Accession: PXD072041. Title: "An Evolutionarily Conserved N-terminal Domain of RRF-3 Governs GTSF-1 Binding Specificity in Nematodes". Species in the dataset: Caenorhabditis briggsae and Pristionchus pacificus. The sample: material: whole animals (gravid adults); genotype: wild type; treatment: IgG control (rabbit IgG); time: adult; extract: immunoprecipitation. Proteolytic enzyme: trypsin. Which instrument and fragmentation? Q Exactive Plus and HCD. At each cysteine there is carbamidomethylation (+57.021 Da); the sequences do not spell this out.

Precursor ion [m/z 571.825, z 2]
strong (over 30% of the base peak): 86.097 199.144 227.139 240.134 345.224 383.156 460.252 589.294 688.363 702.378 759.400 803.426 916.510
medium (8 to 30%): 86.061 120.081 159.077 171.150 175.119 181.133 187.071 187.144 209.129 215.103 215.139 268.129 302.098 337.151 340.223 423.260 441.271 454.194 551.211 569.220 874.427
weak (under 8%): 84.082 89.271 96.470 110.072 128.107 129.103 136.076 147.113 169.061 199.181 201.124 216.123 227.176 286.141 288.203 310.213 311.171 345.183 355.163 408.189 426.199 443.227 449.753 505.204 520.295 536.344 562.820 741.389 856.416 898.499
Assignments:
m/z 175.119: y1
m/z 460.252: y4
m/z 589.294: y5
m/z 702.378: y6
m/z 803.426: y7
m/z 916.510: y8
m/z 227.139: b2
m/z 340.223: b3
m/z 441.271: b4
m/z 443.227: y4-NH3
m/z 898.499: y8-H2O
m/z 449.753: y8-H2O++
m/z 209.129: b2-H2O
m/z 423.260: b4-H2O
m/z 536.344: b5-H2O
m/z 86.061: a1
m/z 199.144: a2
m/z 562.820: parent-H2O++
m/z 187.144: internal LT-CO
m/z 199.181: internal IL-CO
m/z 215.139: internal LT
m/z 227.176: internal IL
m/z 268.129: internal PST-H2O
m/z 286.141: internal PST
m/z 86.097: imm. L/I
Suggested sequence: [Acetyl]-AILTIEPSTR [0.40]; else [Acetyl]-ALLTIEPSTR [0.40]; else anything else [0.20]
Leucine and isoleucine cannot be told apart here.